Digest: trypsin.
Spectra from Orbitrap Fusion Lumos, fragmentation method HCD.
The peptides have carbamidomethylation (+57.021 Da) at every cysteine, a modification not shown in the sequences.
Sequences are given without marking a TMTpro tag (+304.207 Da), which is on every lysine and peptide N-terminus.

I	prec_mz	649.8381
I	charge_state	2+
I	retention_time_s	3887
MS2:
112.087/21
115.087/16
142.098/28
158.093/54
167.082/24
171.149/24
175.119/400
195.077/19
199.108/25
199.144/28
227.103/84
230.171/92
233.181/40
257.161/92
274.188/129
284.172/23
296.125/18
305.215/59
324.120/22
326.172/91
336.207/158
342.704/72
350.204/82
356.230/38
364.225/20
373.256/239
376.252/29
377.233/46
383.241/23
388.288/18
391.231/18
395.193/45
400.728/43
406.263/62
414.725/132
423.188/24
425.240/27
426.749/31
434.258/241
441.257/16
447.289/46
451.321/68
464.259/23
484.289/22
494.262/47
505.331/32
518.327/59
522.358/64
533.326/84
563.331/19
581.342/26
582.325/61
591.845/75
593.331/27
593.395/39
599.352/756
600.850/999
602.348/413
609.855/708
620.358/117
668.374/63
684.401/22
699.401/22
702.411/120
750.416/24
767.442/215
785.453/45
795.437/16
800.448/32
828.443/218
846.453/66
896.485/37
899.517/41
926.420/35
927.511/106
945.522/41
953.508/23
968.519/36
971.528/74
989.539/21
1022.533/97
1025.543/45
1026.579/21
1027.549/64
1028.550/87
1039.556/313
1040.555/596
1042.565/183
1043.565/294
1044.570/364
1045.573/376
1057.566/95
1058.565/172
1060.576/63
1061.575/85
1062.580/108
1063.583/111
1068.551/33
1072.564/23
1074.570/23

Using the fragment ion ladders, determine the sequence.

The precursor at m/z 649.8381, charge 2+, has a neutral mass of 1297.662 Da.

Starting from water plus a proton (19.018), the y series reads from the C-terminus:
y1 175.119: +156.101 = R
y2 274.188: +99.069 = V
y3 373.256: +99.068 = V
y5 599.352: +226.096 = perhaps E + P (order unknown)
Intact peptide (MH+) less the final y ion: 699.32 = a gap that this step does not resolve

b series, read from the N-terminus, starting from a proton (1.007):
b1 434.258: +433.251 = E with the terminal +304.21
b2 533.326: +99.068 = V
b? 926.420: +393.094 = a gap that this step does not resolve
Going from the last b ion to the whole peptide (MH+ minus water): 354.24 = a gap that this step does not resolve

b 533.326 plus y 599.352 differs from the neutral mass plus two protons by 167.00 = S(+79.97)

Partial sequence: EVS[Phospho]<gap 226.096>VVR.

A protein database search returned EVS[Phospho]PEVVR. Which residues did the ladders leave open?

PE weighs 226.095, for the gap of 226.096.
Its calculated mass is 1297.660 Da, and the precursor gives 1297.662.

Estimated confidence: high
Marked peaks:
112.087,immonium R-NH3
158.093,y1-NH3
171.149,internal VV-CO
175.119,y1
199.108,internal PE-CO
199.144,internal VV
227.103,internal PE
257.161,y2-NH3
274.188,y2
305.215,cleaved tag
326.172,internal PEV
356.230,y3-NH3
373.256,y3
406.263,a1
425.240,internal PEVV
434.258,b1
484.289,y4-H2O
505.331,a2
533.326,b2
581.342,y5-H2O
582.325,y5-NH3
599.352,y5
600.850,p-H3PO4++
602.348,b3-H3PO4
668.374,y6-H3PO4
699.401,b4-H3PO4
767.442,y7-H3PO4
828.443,b5-H3PO4
926.420,b5
927.511,b6-H3PO4
1026.579,b7-H3PO4